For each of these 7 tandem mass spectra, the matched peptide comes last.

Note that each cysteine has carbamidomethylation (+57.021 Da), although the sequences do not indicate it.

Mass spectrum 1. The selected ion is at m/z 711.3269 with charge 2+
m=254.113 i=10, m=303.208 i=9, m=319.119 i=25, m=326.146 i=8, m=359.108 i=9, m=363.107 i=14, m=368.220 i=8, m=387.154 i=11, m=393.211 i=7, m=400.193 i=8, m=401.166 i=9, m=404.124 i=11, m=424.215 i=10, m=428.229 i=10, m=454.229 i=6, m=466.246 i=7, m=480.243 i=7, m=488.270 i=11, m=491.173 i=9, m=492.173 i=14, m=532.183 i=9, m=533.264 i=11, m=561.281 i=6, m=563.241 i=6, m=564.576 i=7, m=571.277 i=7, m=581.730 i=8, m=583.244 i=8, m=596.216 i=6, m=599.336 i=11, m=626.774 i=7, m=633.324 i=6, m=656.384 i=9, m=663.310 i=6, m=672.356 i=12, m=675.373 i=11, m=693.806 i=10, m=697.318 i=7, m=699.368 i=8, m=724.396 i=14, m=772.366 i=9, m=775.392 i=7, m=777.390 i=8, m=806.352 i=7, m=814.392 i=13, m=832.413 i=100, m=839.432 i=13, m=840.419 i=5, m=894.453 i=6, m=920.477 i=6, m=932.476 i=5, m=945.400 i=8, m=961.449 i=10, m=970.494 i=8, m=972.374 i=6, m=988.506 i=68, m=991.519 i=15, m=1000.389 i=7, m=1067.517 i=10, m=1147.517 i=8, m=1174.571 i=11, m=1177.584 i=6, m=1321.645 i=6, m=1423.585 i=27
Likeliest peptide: SCWGVGELDDKR [confident, 99%]
Peaks accounted for:
m=254.113 i=10 unassigned, m=303.208 i=9 y2, m=319.119 i=25 unassigned, m=326.146 i=8 unassigned, m=359.108 i=9 unassigned, m=363.107 i=14 unassigned, m=368.220 i=8 unassigned, m=387.154 i=11 unassigned, m=393.211 i=7 unassigned, m=400.193 i=8 unassigned, m=401.166 i=9 unassigned, m=404.124 i=11 unassigned, m=424.215 i=10 unassigned, m=428.229 i=10 unassigned, m=454.229 i=6 unassigned, m=466.246 i=7 y8++, m=480.243 i=7 unassigned, m=488.270 i=11 unassigned, m=491.173 i=9 b4, m=492.173 i=14 unassigned, m=532.183 i=9 unassigned, m=533.264 i=11 y4, m=561.281 i=6 unassigned, m=563.241 i=6 unassigned, m=564.576 i=7 unassigned, m=571.277 i=7 unassigned, m=581.730 i=8 unassigned, m=583.244 i=8 unassigned, m=596.216 i=6 unassigned, m=599.336 i=11 unassigned, m=626.774 i=7 unassigned, m=633.324 i=6 unassigned, m=656.384 i=9 unassigned, m=663.310 i=6 unassigned, m=672.356 i=12 unassigned, m=675.373 i=11 unassigned, m=693.806 i=10 unassigned, m=697.318 i=7 unassigned, m=699.368 i=8 unassigned, m=724.396 i=14 unassigned, m=772.366 i=9 unassigned, m=775.392 i=7 y6, m=777.390 i=8 unassigned, m=806.352 i=7 unassigned, m=814.392 i=13 y7-H2O, m=832.413 i=100 y7, m=839.432 i=13 unassigned, m=840.419 i=5 unassigned, m=894.453 i=6 unassigned, m=920.477 i=6 unassigned, m=932.476 i=5 unassigned, m=945.400 i=8 unassigned, m=961.449 i=10 unassigned, m=970.494 i=8 y9-H2O, m=972.374 i=6 unassigned, m=988.506 i=68 y9, m=991.519 i=15 unassigned, m=1000.389 i=7 unassigned, m=1067.517 i=10 unassigned, m=1147.517 i=8 unassigned, m=1174.571 i=11 y10, m=1177.584 i=6 unassigned, m=1321.645 i=6 unassigned, m=1423.585 i=27 unassigned

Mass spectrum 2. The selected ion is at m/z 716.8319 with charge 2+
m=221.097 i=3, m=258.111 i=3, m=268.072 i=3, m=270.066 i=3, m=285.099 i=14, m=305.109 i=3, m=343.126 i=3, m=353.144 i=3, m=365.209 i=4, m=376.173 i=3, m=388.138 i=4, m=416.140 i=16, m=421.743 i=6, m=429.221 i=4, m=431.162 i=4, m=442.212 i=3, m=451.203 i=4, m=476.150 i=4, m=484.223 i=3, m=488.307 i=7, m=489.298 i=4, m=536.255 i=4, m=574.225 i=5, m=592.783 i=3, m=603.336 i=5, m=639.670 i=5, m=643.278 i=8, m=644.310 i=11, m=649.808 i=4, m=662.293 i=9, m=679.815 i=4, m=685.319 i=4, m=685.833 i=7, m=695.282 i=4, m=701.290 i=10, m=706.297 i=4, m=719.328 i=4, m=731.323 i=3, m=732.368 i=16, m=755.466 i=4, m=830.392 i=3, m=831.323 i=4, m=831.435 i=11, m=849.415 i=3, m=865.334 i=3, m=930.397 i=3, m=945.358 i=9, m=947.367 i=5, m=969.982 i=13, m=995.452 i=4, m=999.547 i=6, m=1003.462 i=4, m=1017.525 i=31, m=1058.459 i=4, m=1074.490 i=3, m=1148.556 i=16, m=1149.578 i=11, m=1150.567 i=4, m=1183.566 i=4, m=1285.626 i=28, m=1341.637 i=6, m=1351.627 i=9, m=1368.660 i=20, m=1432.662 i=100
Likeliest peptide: M[+15.9949]HMWVEDLLDK [confident, 99%]
Peaks accounted for:
m=221.097 i=3 unassigned, m=258.111 i=3 unassigned, m=268.072 i=3 unassigned, m=270.066 i=3 unassigned, m=285.099 i=14 b2, m=305.109 i=3 unassigned, m=343.126 i=3 unassigned, m=353.144 i=3 unassigned, m=365.209 i=4 unassigned, m=376.173 i=3 unassigned, m=388.138 i=4 unassigned, m=416.140 i=16 b3, m=421.743 i=6 unassigned, m=429.221 i=4 unassigned, m=431.162 i=4 unassigned, m=442.212 i=3 unassigned, m=451.203 i=4 unassigned, m=476.150 i=4 unassigned, m=484.223 i=3 unassigned, m=488.307 i=7 y4, m=489.298 i=4 unassigned, m=536.255 i=4 unassigned, m=574.225 i=5 unassigned, m=592.783 i=3 unassigned, m=603.336 i=5 y5, m=639.670 i=5 unassigned, m=643.278 i=8 unassigned, m=644.310 i=11 unassigned, m=649.808 i=4 unassigned, m=662.293 i=9 unassigned, m=679.815 i=4 unassigned, m=685.319 i=4 unassigned, m=685.833 i=7 unassigned, m=695.282 i=4 unassigned, m=701.290 i=10 b5, m=706.297 i=4 unassigned, m=719.328 i=4 unassigned, m=731.323 i=3 unassigned, m=732.368 i=16 y6, m=755.466 i=4 unassigned, m=830.392 i=3 unassigned, m=831.323 i=4 unassigned, m=831.435 i=11 y7, m=849.415 i=3 unassigned, m=865.334 i=3 unassigned, m=930.397 i=3 unassigned, m=945.358 i=9 b7, m=947.367 i=5 unassigned, m=969.982 i=13 unassigned, m=995.452 i=4 unassigned, m=999.547 i=6 unassigned, m=1003.462 i=4 unassigned, m=1017.525 i=31 y8, m=1058.459 i=4 b8, m=1074.490 i=3 unassigned, m=1148.556 i=16 y9, m=1149.578 i=11 unassigned, m=1150.567 i=4 unassigned, m=1183.566 i=4 unassigned, m=1285.626 i=28 y10, m=1341.637 i=6 unassigned, m=1351.627 i=9 unassigned, m=1368.660 i=20 unassigned, m=1432.662 i=100 parent

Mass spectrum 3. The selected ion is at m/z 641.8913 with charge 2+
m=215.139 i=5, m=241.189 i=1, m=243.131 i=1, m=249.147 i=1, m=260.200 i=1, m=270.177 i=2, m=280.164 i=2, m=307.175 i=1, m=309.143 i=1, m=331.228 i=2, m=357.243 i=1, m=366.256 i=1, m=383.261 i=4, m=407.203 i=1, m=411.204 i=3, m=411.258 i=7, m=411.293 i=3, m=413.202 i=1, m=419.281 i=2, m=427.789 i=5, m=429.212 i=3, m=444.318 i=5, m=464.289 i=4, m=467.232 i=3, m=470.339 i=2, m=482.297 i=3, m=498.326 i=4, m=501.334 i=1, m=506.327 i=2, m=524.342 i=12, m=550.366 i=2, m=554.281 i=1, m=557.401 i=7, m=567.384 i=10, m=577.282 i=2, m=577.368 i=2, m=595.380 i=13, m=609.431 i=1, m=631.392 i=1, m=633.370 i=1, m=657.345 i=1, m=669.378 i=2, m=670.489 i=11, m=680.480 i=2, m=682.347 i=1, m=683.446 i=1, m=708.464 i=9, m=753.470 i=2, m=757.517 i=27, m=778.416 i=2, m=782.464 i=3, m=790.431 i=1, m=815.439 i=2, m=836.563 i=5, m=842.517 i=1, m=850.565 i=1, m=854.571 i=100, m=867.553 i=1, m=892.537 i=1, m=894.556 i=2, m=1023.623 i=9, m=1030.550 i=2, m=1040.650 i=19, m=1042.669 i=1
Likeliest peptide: EIWPSLLLALK [confident, 99%]
Peaks accounted for:
m=215.139 i=5 a2, m=241.189 i=1 unassigned, m=243.131 i=1 b2, m=249.147 i=1 unassigned, m=260.200 i=1 y2, m=270.177 i=2 unassigned, m=280.164 i=2 unassigned, m=307.175 i=1 unassigned, m=309.143 i=1 unassigned, m=331.228 i=2 y3, m=357.243 i=1 unassigned, m=366.256 i=1 unassigned, m=383.261 i=4 unassigned, m=407.203 i=1 unassigned, m=411.204 i=3 b3-H2O, m=411.258 i=7 int(PSLL), m=411.293 i=3 int(LLLA), m=413.202 i=1 unassigned, m=419.281 i=2 y8-NH3++, m=427.789 i=5 y8++, m=429.212 i=3 b3, m=444.318 i=5 y4, m=464.289 i=4 unassigned, m=467.232 i=3 unassigned, m=470.339 i=2 unassigned, m=482.297 i=3 unassigned, m=498.326 i=4 unassigned, m=501.334 i=1 unassigned, m=506.327 i=2 unassigned, m=524.342 i=12 int(PSLLL), m=550.366 i=2 unassigned, m=554.281 i=1 unassigned, m=557.401 i=7 y5, m=567.384 i=10 unassigned, m=577.282 i=2 unassigned, m=577.368 i=2 y10++, m=595.380 i=13 int(PSLLLA), m=609.431 i=1 unassigned, m=631.392 i=1 unassigned, m=633.370 i=1 parent-NH3++, m=657.345 i=1 unassigned, m=669.378 i=2 unassigned, m=670.489 i=11 y6, m=680.480 i=2 unassigned, m=682.347 i=1 unassigned, m=683.446 i=1 unassigned, m=708.464 i=9 unassigned, m=753.470 i=2 unassigned, m=757.517 i=27 y7, m=778.416 i=2 unassigned, m=782.464 i=3 unassigned, m=790.431 i=1 unassigned, m=815.439 i=2 unassigned, m=836.563 i=5 y8-H2O, m=842.517 i=1 unassigned, m=850.565 i=1 unassigned, m=854.571 i=100 y8, m=867.553 i=1 unassigned, m=892.537 i=1 unassigned, m=894.556 i=2 unassigned, m=1023.623 i=9 y9-NH3, m=1030.550 i=2 unassigned, m=1040.650 i=19 y9, m=1042.669 i=1 unassigned

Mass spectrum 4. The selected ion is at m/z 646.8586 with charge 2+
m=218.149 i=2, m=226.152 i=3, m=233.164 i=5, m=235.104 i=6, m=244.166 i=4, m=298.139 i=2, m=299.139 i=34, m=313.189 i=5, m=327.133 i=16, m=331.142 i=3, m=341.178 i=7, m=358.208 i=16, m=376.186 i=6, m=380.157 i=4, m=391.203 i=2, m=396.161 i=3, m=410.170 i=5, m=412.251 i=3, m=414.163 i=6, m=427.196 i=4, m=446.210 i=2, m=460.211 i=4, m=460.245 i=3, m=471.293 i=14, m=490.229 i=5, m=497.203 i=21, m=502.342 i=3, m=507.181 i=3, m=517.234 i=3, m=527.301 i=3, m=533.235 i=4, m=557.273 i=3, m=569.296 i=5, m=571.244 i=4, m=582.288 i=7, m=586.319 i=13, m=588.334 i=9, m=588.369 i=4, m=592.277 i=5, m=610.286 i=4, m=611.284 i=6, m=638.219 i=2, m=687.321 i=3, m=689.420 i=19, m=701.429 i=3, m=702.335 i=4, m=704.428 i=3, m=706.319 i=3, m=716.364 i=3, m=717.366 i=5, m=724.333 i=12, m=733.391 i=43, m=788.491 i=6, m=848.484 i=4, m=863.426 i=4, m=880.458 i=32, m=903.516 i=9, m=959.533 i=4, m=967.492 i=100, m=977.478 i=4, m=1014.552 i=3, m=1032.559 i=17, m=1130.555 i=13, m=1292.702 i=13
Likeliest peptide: FLEDVTSGLLAK [fairly confident, 90%]
Peaks accounted for:
m=218.149 i=2 y2, m=226.152 i=3 unassigned, m=233.164 i=5 a2, m=235.104 i=6 unassigned, m=244.166 i=4 unassigned, m=298.139 i=2 unassigned, m=299.139 i=34 unassigned, m=313.189 i=5 unassigned, m=327.133 i=16 unassigned, m=331.142 i=3 unassigned, m=341.178 i=7 unassigned, m=358.208 i=16 unassigned, m=376.186 i=6 unassigned, m=380.157 i=4 unassigned, m=391.203 i=2 unassigned, m=396.161 i=3 unassigned, m=410.170 i=5 unassigned, m=412.251 i=3 unassigned, m=414.163 i=6 unassigned, m=427.196 i=4 unassigned, m=446.210 i=2 unassigned, m=460.211 i=4 unassigned, m=460.245 i=3 unassigned, m=471.293 i=14 unassigned, m=490.229 i=5 unassigned, m=497.203 i=21 unassigned, m=502.342 i=3 unassigned, m=507.181 i=3 unassigned, m=517.234 i=3 unassigned, m=527.301 i=3 unassigned, m=533.235 i=4 unassigned, m=557.273 i=3 unassigned, m=569.296 i=5 unassigned, m=571.244 i=4 unassigned, m=582.288 i=7 unassigned, m=586.319 i=13 unassigned, m=588.334 i=9 unassigned, m=588.369 i=4 y6, m=592.277 i=5 unassigned, m=610.286 i=4 unassigned, m=611.284 i=6 unassigned, m=638.219 i=2 unassigned, m=687.321 i=3 unassigned, m=689.420 i=19 y7, m=701.429 i=3 unassigned, m=702.335 i=4 unassigned, m=704.428 i=3 unassigned, m=706.319 i=3 unassigned, m=716.364 i=3 unassigned, m=717.366 i=5 unassigned, m=724.333 i=12 unassigned, m=733.391 i=43 unassigned, m=788.491 i=6 y8, m=848.484 i=4 unassigned, m=863.426 i=4 unassigned, m=880.458 i=32 unassigned, m=903.516 i=9 y9, m=959.533 i=4 unassigned, m=967.492 i=100 unassigned, m=977.478 i=4 unassigned, m=1014.552 i=3 y10-H2O, m=1032.559 i=17 y10, m=1130.555 i=13 unassigned, m=1292.702 i=13 parent

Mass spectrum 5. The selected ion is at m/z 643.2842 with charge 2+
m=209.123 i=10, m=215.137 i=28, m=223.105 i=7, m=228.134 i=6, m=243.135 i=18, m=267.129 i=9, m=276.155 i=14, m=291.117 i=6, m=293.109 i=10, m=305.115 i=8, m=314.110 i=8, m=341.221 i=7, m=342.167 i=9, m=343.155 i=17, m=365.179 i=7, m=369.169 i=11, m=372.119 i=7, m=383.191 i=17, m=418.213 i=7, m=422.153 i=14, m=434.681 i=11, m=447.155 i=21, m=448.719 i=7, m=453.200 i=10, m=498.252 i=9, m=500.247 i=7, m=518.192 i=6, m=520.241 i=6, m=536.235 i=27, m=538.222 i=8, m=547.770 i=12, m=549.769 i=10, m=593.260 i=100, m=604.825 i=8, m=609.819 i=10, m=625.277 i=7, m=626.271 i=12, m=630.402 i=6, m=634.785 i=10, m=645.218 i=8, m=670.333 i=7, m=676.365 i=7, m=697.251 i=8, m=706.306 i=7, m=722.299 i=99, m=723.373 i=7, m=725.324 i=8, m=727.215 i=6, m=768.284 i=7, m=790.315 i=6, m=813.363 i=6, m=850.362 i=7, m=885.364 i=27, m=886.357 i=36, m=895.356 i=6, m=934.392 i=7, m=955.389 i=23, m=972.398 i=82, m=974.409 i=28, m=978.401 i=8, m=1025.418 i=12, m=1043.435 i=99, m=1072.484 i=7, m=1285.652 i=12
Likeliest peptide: ELASYEGMEEK [confident, 99%]
Peaks accounted for:
m=209.123 i=10 unassigned, m=215.137 i=28 a2, m=223.105 i=7 unassigned, m=228.134 i=6 unassigned, m=243.135 i=18 b2, m=267.129 i=9 unassigned, m=276.155 i=14 y2, m=291.117 i=6 unassigned, m=293.109 i=10 unassigned, m=305.115 i=8 unassigned, m=314.110 i=8 unassigned, m=341.221 i=7 unassigned, m=342.167 i=9 unassigned, m=343.155 i=17 unassigned, m=365.179 i=7 unassigned, m=369.169 i=11 unassigned, m=372.119 i=7 unassigned, m=383.191 i=17 b4-H2O, m=418.213 i=7 unassigned, m=422.153 i=14 unassigned, m=434.681 i=11 unassigned, m=447.155 i=21 int(EGME), m=448.719 i=7 unassigned, m=453.200 i=10 unassigned, m=498.252 i=9 unassigned, m=500.247 i=7 unassigned, m=518.192 i=6 unassigned, m=520.241 i=6 unassigned, m=536.235 i=27 y4, m=538.222 i=8 unassigned, m=547.770 i=12 unassigned, m=549.769 i=10 unassigned, m=593.260 i=100 y5, m=604.825 i=8 unassigned, m=609.819 i=10 unassigned, m=625.277 i=7 unassigned, m=626.271 i=12 unassigned, m=630.402 i=6 unassigned, m=634.785 i=10 unassigned, m=645.218 i=8 unassigned, m=670.333 i=7 unassigned, m=676.365 i=7 unassigned, m=697.251 i=8 unassigned, m=706.306 i=7 unassigned, m=722.299 i=99 y6, m=723.373 i=7 unassigned, m=725.324 i=8 unassigned, m=727.215 i=6 unassigned, m=768.284 i=7 unassigned, m=790.315 i=6 unassigned, m=813.363 i=6 unassigned, m=850.362 i=7 unassigned, m=885.364 i=27 y7, m=886.357 i=36 unassigned, m=895.356 i=6 unassigned, m=934.392 i=7 unassigned, m=955.389 i=23 unassigned, m=972.398 i=82 y8, m=974.409 i=28 unassigned, m=978.401 i=8 unassigned, m=1025.418 i=12 y9-H2O, m=1043.435 i=99 y9, m=1072.484 i=7 unassigned, m=1285.652 i=12 unassigned

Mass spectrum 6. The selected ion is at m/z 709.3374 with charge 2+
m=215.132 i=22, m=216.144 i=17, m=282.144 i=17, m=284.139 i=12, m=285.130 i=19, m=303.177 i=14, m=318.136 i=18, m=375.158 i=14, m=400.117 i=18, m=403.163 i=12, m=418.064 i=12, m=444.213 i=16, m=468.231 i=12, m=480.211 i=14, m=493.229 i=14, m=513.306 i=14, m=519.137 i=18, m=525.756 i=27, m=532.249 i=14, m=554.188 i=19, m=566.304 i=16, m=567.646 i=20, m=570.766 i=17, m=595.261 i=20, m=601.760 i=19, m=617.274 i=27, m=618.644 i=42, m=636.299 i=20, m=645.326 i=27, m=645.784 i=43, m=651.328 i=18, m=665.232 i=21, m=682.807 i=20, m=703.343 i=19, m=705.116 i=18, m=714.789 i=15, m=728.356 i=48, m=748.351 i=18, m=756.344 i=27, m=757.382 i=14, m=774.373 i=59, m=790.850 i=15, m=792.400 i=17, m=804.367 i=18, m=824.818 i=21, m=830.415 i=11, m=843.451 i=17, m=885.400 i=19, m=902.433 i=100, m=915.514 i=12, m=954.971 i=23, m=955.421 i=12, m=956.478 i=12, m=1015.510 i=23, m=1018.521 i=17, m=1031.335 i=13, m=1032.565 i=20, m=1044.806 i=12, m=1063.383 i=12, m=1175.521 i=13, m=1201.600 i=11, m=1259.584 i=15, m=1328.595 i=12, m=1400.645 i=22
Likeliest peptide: ELCLQELNDQR [confident, 99%]
Peaks accounted for:
m=215.132 i=22 unassigned, m=216.144 i=17 unassigned, m=282.144 i=17 unassigned, m=284.139 i=12 unassigned, m=285.130 i=19 unassigned, m=303.177 i=14 y2, m=318.136 i=18 unassigned, m=375.158 i=14 unassigned, m=400.117 i=18 unassigned, m=403.163 i=12 b3, m=418.064 i=12 unassigned, m=444.213 i=16 unassigned, m=468.231 i=12 unassigned, m=480.211 i=14 unassigned, m=493.229 i=14 unassigned, m=513.306 i=14 unassigned, m=519.137 i=18 unassigned, m=525.756 i=27 unassigned, m=532.249 i=14 y4, m=554.188 i=19 unassigned, m=566.304 i=16 unassigned, m=567.646 i=20 unassigned, m=570.766 i=17 unassigned, m=595.261 i=20 unassigned, m=601.760 i=19 unassigned, m=617.274 i=27 unassigned, m=618.644 i=42 unassigned, m=636.299 i=20 y10-NH3++, m=645.326 i=27 y5, m=645.784 i=43 unassigned, m=651.328 i=18 unassigned, m=665.232 i=21 unassigned, m=682.807 i=20 unassigned, m=703.343 i=19 unassigned, m=705.116 i=18 unassigned, m=714.789 i=15 unassigned, m=728.356 i=48 unassigned, m=748.351 i=18 unassigned, m=756.344 i=27 unassigned, m=757.382 i=14 unassigned, m=774.373 i=59 y6, m=790.850 i=15 unassigned, m=792.400 i=17 unassigned, m=804.367 i=18 unassigned, m=824.818 i=21 unassigned, m=830.415 i=11 unassigned, m=843.451 i=17 unassigned, m=885.400 i=19 y7-NH3, m=902.433 i=100 y7, m=915.514 i=12 unassigned, m=954.971 i=23 unassigned, m=955.421 i=12 unassigned, m=956.478 i=12 unassigned, m=1015.510 i=23 y8, m=1018.521 i=17 unassigned, m=1031.335 i=13 unassigned, m=1032.565 i=20 unassigned, m=1044.806 i=12 unassigned, m=1063.383 i=12 unassigned, m=1175.521 i=13 unassigned, m=1201.600 i=11 unassigned, m=1259.584 i=15 unassigned, m=1328.595 i=12 unassigned, m=1400.645 i=22 unassigned

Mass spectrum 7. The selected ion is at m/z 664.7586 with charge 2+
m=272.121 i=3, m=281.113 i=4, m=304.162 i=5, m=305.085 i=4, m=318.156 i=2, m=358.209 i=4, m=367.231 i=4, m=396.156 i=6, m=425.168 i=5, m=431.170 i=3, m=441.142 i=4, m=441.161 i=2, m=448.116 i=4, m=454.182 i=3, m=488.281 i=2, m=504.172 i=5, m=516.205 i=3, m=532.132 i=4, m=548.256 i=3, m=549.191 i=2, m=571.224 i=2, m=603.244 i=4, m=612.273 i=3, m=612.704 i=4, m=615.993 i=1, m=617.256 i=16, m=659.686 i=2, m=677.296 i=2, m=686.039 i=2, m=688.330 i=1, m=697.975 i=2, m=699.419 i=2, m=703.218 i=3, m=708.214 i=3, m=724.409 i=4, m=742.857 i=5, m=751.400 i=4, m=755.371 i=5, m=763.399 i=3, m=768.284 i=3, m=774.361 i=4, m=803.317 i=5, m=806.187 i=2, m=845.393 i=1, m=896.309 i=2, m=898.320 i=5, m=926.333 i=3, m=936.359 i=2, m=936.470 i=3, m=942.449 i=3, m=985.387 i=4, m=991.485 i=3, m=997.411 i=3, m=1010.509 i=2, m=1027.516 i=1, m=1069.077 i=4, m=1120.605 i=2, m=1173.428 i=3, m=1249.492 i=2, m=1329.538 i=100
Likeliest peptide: DLSDWVDGCDF [fairly confident, 90%]
Peaks accounted for:
m=272.121 i=3 unassigned, m=281.113 i=4 y2, m=304.162 i=5 unassigned, m=305.085 i=4 unassigned, m=318.156 i=2 unassigned, m=358.209 i=4 unassigned, m=367.231 i=4 unassigned, m=396.156 i=6 unassigned, m=425.168 i=5 unassigned, m=431.170 i=3 b4, m=441.142 i=4 y3, m=441.161 i=2 unassigned, m=448.116 i=4 unassigned, m=454.182 i=3 unassigned, m=488.281 i=2 unassigned, m=504.172 i=5 unassigned, m=516.205 i=3 unassigned, m=532.132 i=4 unassigned, m=548.256 i=3 unassigned, m=549.191 i=2 unassigned, m=571.224 i=2 unassigned, m=603.244 i=4 unassigned, m=612.273 i=3 unassigned, m=612.704 i=4 unassigned, m=615.993 i=1 unassigned, m=617.256 i=16 b5, m=659.686 i=2 unassigned, m=677.296 i=2 unassigned, m=686.039 i=2 unassigned, m=688.330 i=1 unassigned, m=697.975 i=2 unassigned, m=699.419 i=2 unassigned, m=703.218 i=3 unassigned, m=708.214 i=3 unassigned, m=724.409 i=4 unassigned, m=742.857 i=5 unassigned, m=751.400 i=4 unassigned, m=755.371 i=5 unassigned, m=763.399 i=3 unassigned, m=768.284 i=3 unassigned, m=774.361 i=4 unassigned, m=803.317 i=5 unassigned, m=806.187 i=2 unassigned, m=845.393 i=1 unassigned, m=896.309 i=2 unassigned, m=898.320 i=5 unassigned, m=926.333 i=3 unassigned, m=936.359 i=2 unassigned, m=936.470 i=3 unassigned, m=942.449 i=3 unassigned, m=985.387 i=4 unassigned, m=991.485 i=3 unassigned, m=997.411 i=3 unassigned, m=1010.509 i=2 unassigned, m=1027.516 i=1 unassigned, m=1069.077 i=4 unassigned, m=1120.605 i=2 unassigned, m=1173.428 i=3 unassigned, m=1249.492 i=2 unassigned, m=1329.538 i=100 unassigned

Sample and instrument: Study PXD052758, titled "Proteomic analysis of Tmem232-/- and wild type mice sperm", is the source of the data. Sample origin: Mus musculus. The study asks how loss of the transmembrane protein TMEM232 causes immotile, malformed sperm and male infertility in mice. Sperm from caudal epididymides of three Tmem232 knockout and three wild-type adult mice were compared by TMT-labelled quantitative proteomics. The sample was digested using trypsin. Instrument used: timsTOF Pro. Peaks come from MaxQuant's processed lists, in which most multiply charged fragments are given as 1+.